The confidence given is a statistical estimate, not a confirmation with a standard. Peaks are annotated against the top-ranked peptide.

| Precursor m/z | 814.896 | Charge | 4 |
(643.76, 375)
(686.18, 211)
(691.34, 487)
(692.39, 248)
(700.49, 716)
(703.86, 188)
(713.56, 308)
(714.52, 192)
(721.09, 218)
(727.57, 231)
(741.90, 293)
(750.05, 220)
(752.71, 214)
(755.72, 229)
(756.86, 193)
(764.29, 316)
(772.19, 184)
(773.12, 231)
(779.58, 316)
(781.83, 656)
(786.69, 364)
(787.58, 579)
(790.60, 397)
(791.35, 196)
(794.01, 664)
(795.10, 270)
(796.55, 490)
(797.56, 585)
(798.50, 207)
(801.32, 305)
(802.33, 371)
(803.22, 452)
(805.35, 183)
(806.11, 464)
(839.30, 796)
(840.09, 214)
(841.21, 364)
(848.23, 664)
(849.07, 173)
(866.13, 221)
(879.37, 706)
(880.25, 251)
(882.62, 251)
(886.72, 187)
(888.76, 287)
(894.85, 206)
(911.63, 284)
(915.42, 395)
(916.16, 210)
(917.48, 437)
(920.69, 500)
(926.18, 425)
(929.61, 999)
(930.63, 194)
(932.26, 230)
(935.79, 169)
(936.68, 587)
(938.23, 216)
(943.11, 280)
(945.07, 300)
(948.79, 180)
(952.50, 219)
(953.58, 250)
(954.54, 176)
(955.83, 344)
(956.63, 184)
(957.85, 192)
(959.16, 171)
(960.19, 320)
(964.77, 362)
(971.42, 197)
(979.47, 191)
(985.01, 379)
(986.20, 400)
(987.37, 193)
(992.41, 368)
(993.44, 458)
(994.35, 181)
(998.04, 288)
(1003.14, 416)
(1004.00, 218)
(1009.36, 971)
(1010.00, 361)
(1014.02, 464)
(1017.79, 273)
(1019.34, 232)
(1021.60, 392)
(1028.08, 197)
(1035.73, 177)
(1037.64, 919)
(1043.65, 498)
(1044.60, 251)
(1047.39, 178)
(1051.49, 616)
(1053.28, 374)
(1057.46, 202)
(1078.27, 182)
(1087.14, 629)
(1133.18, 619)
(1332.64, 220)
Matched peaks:
- 929.61: y18^2+
- 700.49: b13^2+
- 879.37: y9
- 848.23: y17^2+
- 1087.14: y21^2+
- 1133.18: b21^2+
- 1051.49: b20^2+
- 1043.65: y20^2+
- 986.20: y19^2+
- 790.60: y16^2+
- 992.41: y10
- 764.29: y8
- 741.90: y15^2+
- 880.25: y9 M+1
- 971.42: b9
Best candidate: AIHTSYPSNLSDLYDPAGAQYIDSTLASGTK
Probability correct: 0.90
Molecular formula: C143H218N36O51
Intensity explained: 22%
Backbone bonds with an ion: 12 of 30
Neutral mass: 3255.555 Da
Order not shown by the fragments: A1-N9, A17-Q20, S24-K31

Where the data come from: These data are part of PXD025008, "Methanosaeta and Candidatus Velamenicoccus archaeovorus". The proteins had been digested by trypsin. Which instrument and fragmentation? LTQ Orbitrap Velos and CID. Fragment m/z values are accurate only to about 0.5.